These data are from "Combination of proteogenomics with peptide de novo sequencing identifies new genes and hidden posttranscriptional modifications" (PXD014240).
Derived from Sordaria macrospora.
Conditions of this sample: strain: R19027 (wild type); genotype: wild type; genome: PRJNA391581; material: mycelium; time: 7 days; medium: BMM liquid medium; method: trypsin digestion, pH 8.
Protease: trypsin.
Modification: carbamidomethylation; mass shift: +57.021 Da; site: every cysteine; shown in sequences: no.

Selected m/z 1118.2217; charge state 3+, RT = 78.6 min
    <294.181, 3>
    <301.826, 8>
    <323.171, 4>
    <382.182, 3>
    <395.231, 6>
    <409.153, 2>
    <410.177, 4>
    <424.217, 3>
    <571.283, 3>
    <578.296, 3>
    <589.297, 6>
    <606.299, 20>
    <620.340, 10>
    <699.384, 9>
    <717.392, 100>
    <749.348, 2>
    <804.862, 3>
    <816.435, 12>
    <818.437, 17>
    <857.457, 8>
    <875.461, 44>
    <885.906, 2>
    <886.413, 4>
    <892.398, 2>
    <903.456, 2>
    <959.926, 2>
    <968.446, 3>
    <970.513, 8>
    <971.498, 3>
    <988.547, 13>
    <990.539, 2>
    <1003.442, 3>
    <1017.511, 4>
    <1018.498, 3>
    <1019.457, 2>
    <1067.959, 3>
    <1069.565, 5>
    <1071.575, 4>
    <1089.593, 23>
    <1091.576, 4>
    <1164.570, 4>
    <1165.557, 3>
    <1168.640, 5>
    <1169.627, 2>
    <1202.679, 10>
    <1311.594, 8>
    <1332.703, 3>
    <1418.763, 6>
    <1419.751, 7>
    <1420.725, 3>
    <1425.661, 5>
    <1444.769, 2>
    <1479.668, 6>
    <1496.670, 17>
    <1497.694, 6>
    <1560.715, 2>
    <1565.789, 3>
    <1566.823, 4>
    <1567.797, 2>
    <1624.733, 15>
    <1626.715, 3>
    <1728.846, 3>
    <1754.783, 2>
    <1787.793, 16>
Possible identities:
1. TGNHPVPISNFM[+15.9949]NAQYFSEITLGTPPQTFK (90%)
Mods: oxidation on M12
Theoretical neutral mass: 3351.6234 Da
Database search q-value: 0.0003
Source protein: Peptidase A1 domain-containing protein (SMACR_03712, A0A8S8ZYK3)
Taxon: Sordaria macrospora
Precursor neutral mass: 3351.643 Da
Order taken from the database: T1-H4, P5-V6, P7-I8, S9-N10, M12-N13, A14-F17, S18-E19, P26-Q27, F29-K30
Fragment matches: 717.392 [y6] | 875.461 [y8] | 1089.593 [y10] | 606.299 [b6] | 818.437 [y7] | 988.547 [y9] | 816.435 [b8] | 620.340 [y5] | 1202.679 [y11] | 699.384 [y6-H2O] | 857.457 [y8-H2O] | 1418.763 [y13] | 395.231 [y3] | 1479.668 [b14-NH3] | 1425.661 [b13] | 323.171 [int. PPQ] | 1017.511 [b10] | 410.177 [b4] | 1071.575 [y10-H2O] | 1164.570 [b11] | 886.413 [b16-NH3^2 M+1] | 424.217 [int. TPPQ] | 382.182 [a4] | 294.181 [y2] | 571.283 [int. PPQTF] | 885.906 [b16-NH3^2] | 409.153 [int. NFM[+15.9949]]